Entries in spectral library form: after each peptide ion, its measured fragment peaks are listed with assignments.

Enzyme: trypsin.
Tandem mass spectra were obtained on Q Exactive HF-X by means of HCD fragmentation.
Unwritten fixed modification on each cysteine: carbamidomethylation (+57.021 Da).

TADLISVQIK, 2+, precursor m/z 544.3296
101.073  8 Q immonium
104.055  14
110.073  6
120.083  48
129.104  100 y1-H2O
130.088  11 y1-NH3
136.078  28
141.104  11
145.099  48 a2
147.115  17 y1
155.084  7 b2-H2O
157.136  17
159.093  9
169.099  19
171.079  23
173.095  32 b2
175.122  11
183.152  11
185.131  14
199.183  18
200.106  9
201.126  10
211.147  8
215.142  7
219.083  28
226.121  18
227.179  7
229.120  8
244.133  10
247.078  13
262.144  12
268.169  6
282.185  12
283.184  7
288.122  43 b3
289.165  30
315.171  7 internal SVQ
318.151  6
324.233  7
373.214  8 a4
375.230  11
382.249  7
388.262  6 y3
395.272  12
398.218  6
401.208  7 b4
404.195  40
466.310  8
504.270  7
535.227  14
573.305  7
574.364  37 y5
626.329  15
635.332  9
687.450  24 y6
690.355  14
718.398  7
789.438  14
791.402  9
800.543  10 y7
805.466  9
863.360  21
892.457  7
915.562  26 y8
Assignment confidence: 99%

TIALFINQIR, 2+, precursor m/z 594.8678
101.073  6 Q immonium
108.284  2
110.073  2
120.083  21 F immonium
129.104  3
136.078  3
142.125  3
143.120  4
147.115  3
157.136  8 internal IA-CO
171.115  2
173.131  5
175.121  9 y1
183.152  2
185.131  7 internal IA
185.168  8
187.147  100 a2
187.167  2
199.183  2
201.127  6
213.163  10
215.142  48 b2
216.101  2
216.762  2
218.099  2
219.116  3
229.123  4
229.158  22
233.132  2
233.168  4 internal LF-CO
246.095  6
261.163  3 internal LF
268.170  2 b3-H2O
286.180  34 b3
288.208  4 y2
298.181  3
300.953  3
316.192  3
326.249  3
332.201  3 internal ALF
343.700  2
371.271  3 a4
393.166  8
395.740  2 y6^2
399.268  4 b4
416.267  3 y3
419.190  3
513.285  2 y4-NH3
528.325  2 b5-H2O
530.312  16 y4
622.333  3
643.397  26 y5
644.408  5
686.394  6
734.396  2
750.401  11
790.468  45 y6
863.481  7
903.553  21 y7
957.551  2
960.547  3
974.592  63 y8
976.577  7
977.568  2
Assignment confidence: 85%
Close rivals: TIAIFINQIR (confidence 15%)

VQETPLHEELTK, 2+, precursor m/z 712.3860
117.104  9
120.083  4
129.104  8 y1-H2O
130.088  2 y1-NH3
136.078  5
147.115  7 y1
185.095  2
203.106  12
211.111  9 b2-NH3
228.138  24 b2
231.101  11
233.132  5
235.123  3
244.169  3
248.164  8 y2
258.113  3
261.128  3
357.182  8 b3
361.249  3 y3
385.094  8
386.097  15
387.092  40
388.094  51
389.090  3
429.104  3
430.107  4
441.232  3
458.230  3 b4
469.225  9
478.106  6
478.284  5
483.776  2 y8^2
495.115  6
496.117  14
510.237  2
513.128  4
514.128  13
529.140  3
530.141  13
531.138  32
532.139  100
534.295  3 y9^2
577.781  3
578.292  3
619.342  3 y5
653.844  5 y11-H2O^2
654.341  9 y11-NH3^2
662.851  2 y11^2
676.184  4
677.396  5
694.196  24
694.385  4
694.869  3
703.377  4 p-H2O^2
756.398  5 y6
806.438  5
820.421  3
894.430  3
953.499  4
966.539  21 y8
1057.500  2
1067.588  8 y9
1178.631  5 y10-H2O
1196.633  14 y10
Assignment confidence: 99%

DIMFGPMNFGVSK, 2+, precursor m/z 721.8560
102.057  5
104.055  31 M immonium
110.073  9
120.083  18 F immonium
129.104  15 y1-H2O
130.088  3 y1-NH3
136.078  10
141.068  7
147.115  9 y1
159.079  5
175.121  9
183.152  4
185.168  3
187.074  7
199.184  5
201.126  87 a2
206.103  4
213.091  4
217.140  7 internal IM-CO
229.122  100 b2
234.148  15 y2
240.102  6
242.154  5
245.081  4
245.136  8 internal IM
251.126  28 internal MF-CO
258.111  5
279.121  9 internal MF
300.955  3
315.142  12
320.128  5
336.142  5 internal MFG
353.187  4
360.164  35 b3
374.181  9
390.242  15 y4
401.295  5
440.229  20 y8^2
451.172  4
468.741  8 y9^2
485.280  3
516.319  8
530.213  3
537.313  11 y5
542.276  4 y10^2
547.239  5 internal PMNFG
645.367  10
651.354  12 y6
683.999  4
686.305  7
758.455  4
767.397  5
782.407  5
830.507  4
873.484  8
879.451  37 y8
919.452  5 y9-NH3
936.474  77 y9
943.596  6
969.552  16
976.962  4
1083.543  37 y10
1112.583  6
1214.588  11 y11
Assignment confidence: 99%

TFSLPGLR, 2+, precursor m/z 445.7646
101.073  7
104.055  2
120.083  36 F immonium
129.104  6
130.088  4
141.104  4
147.115  10
155.120  11
158.097  2 y1-NH3
159.094  2
173.131  2
175.122  13 y1
176.109  3
177.104  4
183.116  13
183.153  2
196.147  4
197.131  7
200.142  73
203.121  4
214.158  5
221.132  100 a2
221.646  5 y4^2
224.143  3
228.138  13
233.168  5
240.138  2
249.127  20 b2
251.125  2
258.149  6
261.164  4
276.159  6
300.927  2
318.150  13 b3-H2O
324.174  2
330.186  3
331.214  2
336.159  8 b3
345.230  2 y3
368.234  8
371.211  3
372.195  3
375.208  7
385.261  19
389.246  12
393.726  2
403.239  3
425.257  10 y4-NH3
428.729  3
431.235  2 b4-H2O
436.772  17
442.283  54 y4
478.284  6
484.298  4
502.330  8
516.304  22
555.370  10 y5
597.385  3
624.395  2 y6-H2O
642.402  94 y6
649.401  9
663.374  56
786.445  9
789.472  4 y7
Assignment confidence: 99%